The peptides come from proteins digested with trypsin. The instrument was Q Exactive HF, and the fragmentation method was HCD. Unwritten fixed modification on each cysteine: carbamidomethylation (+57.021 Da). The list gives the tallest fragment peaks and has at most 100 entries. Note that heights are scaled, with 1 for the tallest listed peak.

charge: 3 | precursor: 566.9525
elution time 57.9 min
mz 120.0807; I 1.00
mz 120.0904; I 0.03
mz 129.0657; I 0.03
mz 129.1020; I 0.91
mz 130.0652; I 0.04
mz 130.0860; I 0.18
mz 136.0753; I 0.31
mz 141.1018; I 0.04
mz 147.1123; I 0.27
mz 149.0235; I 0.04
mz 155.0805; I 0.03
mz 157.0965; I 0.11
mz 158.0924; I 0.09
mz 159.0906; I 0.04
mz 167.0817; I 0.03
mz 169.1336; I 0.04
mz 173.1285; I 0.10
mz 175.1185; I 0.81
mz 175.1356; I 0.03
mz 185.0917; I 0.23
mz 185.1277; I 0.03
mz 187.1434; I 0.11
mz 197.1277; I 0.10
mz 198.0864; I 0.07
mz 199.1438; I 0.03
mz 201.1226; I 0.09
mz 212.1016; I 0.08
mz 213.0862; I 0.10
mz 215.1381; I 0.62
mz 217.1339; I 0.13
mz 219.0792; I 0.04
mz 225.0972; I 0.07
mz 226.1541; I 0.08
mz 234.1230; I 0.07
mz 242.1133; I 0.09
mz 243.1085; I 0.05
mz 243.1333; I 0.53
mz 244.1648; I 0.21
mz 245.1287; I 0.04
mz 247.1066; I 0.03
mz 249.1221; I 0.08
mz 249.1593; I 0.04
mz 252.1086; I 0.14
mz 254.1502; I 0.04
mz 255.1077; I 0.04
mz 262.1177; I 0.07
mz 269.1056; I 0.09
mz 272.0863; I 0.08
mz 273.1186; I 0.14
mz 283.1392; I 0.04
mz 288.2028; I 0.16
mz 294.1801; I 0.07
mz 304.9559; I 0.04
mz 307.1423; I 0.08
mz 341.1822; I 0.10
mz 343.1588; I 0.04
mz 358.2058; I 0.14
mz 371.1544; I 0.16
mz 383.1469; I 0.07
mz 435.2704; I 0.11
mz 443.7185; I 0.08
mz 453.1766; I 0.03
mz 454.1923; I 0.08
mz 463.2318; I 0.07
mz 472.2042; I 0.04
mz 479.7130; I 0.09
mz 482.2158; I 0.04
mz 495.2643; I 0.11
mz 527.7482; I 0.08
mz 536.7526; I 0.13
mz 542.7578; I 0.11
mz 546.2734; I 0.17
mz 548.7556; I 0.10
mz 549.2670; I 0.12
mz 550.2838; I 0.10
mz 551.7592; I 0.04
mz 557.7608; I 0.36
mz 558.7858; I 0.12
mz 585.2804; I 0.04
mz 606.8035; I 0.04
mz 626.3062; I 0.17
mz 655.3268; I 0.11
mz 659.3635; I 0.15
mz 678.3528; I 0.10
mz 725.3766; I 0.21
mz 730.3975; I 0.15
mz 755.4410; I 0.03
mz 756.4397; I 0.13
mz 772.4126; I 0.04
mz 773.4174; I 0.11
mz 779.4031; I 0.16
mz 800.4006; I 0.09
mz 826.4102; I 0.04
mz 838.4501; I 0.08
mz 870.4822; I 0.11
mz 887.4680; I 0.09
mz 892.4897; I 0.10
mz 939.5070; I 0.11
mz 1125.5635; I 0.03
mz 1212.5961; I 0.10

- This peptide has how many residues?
  A total of 15 residues.

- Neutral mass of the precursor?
  1697.836 Da, from (m/z − 1.00728) × 3.

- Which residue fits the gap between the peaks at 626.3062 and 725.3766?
  Between the peaks lies a gap of 99.0704, matching valine (V), for which the residue mass is 99.0684.

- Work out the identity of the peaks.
  120.0807 imm. F, 129.1020 y1-18, 130.0860 y1-17, 147.1123 y1, 215.1381 a2, 226.1541 y2-18, 242.1133 PSG internal, 243.1333 b2, 244.1648 y2, 341.1822 y3-17, 358.2058 y3, 371.1544 PSGE internal, 383.1469 MHN internal, 472.2042 PSGET internal, 482.2158 VMHN internal, 495.2643 y4, 606.8035 y11^2, 626.3062 y5, 655.3268 y12^2, 725.3766 y6, 838.4501 y7, 939.5070 y8, 1125.5635 y10, 1212.5961 y11

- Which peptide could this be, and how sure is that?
  LEFPSGETIVMHNPK [almost certain]
Probably co-isolated: QNLTQDLFR, 2+, precursor 567.80. Ions: 175.1185 y1, 243.1085 b2, 435.2704 y3, 678.3528 y5, 779.4031 y6, 892.4897 y7